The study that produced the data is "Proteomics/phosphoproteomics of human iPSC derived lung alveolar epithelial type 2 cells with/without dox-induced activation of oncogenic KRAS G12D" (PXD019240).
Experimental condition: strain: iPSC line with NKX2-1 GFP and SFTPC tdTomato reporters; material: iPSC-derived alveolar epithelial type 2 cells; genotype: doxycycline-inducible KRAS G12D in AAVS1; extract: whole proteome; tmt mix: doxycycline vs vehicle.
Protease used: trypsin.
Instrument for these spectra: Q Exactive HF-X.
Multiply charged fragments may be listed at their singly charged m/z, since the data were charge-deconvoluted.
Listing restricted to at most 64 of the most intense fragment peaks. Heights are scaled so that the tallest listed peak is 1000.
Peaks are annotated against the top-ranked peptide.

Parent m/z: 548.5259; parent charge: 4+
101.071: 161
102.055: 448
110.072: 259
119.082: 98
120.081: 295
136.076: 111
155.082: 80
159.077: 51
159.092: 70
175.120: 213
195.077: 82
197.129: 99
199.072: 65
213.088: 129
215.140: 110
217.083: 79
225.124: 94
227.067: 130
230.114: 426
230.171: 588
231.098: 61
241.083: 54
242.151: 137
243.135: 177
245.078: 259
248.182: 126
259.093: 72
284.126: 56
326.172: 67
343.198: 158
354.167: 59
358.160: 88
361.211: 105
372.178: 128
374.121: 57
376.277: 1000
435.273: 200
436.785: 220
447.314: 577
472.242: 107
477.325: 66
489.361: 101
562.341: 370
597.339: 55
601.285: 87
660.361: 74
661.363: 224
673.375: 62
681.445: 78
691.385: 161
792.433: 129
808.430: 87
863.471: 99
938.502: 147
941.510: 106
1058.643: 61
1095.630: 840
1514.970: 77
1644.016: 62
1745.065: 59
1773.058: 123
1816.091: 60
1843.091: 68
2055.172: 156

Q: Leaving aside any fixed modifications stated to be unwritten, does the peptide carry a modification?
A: Yes, a TMT 6/10/11-plex tag on K17.

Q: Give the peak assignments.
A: 376.277 (y1), 447.314 (y2), 562.341 (y3), 691.385 (y4), 792.433 (y5), 863.471 (y6), 230.114 (b2), 343.198 (b3), 472.242 (b4), 601.285 (b5), 673.375 (y4-H2O), 213.088 (b2-NH3), 326.172 (b3-NH3), 354.167 (internal-LEE-H2O), 358.160 (internal-LED), 372.178 (internal-LEE), 374.121 (internal-EDE), 101.071 (imm Q), 102.055 (imm E), 230.171 (cleaved tag)

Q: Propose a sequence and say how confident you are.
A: TQLEELEDELQATEDAK(tmt)
Estimated confidence: 0.99

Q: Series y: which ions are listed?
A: y1, y2, y3, y4, y5 and y6.